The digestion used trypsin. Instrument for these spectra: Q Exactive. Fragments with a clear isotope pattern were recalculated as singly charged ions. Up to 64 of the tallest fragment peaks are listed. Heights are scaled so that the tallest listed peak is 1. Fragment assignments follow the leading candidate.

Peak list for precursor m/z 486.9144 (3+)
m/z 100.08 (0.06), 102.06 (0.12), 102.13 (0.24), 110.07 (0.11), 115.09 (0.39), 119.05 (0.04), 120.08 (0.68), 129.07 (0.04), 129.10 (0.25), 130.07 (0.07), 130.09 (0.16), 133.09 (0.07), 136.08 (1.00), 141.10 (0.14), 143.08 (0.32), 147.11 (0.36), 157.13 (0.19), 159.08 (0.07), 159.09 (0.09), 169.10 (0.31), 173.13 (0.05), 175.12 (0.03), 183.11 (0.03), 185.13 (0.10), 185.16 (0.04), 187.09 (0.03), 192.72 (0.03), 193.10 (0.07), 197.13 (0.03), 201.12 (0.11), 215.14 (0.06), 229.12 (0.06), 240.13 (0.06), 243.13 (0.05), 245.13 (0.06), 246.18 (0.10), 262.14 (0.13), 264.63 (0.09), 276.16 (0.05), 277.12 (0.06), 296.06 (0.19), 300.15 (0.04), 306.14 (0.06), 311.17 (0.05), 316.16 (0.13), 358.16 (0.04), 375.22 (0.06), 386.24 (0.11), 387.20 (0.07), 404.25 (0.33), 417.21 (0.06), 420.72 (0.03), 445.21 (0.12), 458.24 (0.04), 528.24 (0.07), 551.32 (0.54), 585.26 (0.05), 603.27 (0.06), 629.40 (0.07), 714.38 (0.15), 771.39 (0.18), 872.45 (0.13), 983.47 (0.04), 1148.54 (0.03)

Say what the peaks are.
147.11	y1+ +K
246.18	y2+ +V
404.25	y4+ +GT
551.32	y5+ +F
276.16	y5++
714.38	y6+ +Y
771.39	y7+ +G
872.45	y8+ +T
143.08	b2+ +AA
240.13	b3+ +P
311.17	b4+ +A
458.24	b5+ +F
129.10	y1-H2O+
130.09	y1-NH3+
386.24	y4-H2O+
983.47	y9-H2O+
115.09	a2+
141.10	int. AP-CO
159.08	int. TG
169.10	int. AP
173.13	int. TV-CO
183.11	int. TV-H2O
201.12	int. TV
277.12	int. FE
306.14	int. FGT
316.16	int. PAF
387.20	int. APAF
445.21	int. PAFE
603.27	int. PAFETG
102.06	imm E
120.08	imm F
136.08	imm Y

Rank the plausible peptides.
{"AAPAFETGYFGTVK": "almost certain"}

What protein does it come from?
Annexin (anxa1c, Q804H0), residues 19 to 32.

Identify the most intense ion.
m/z 136.08: imm Y, the immonium ion of tyrosine.

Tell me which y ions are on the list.
y1, y2, y4, y5, y6, y7 and y8.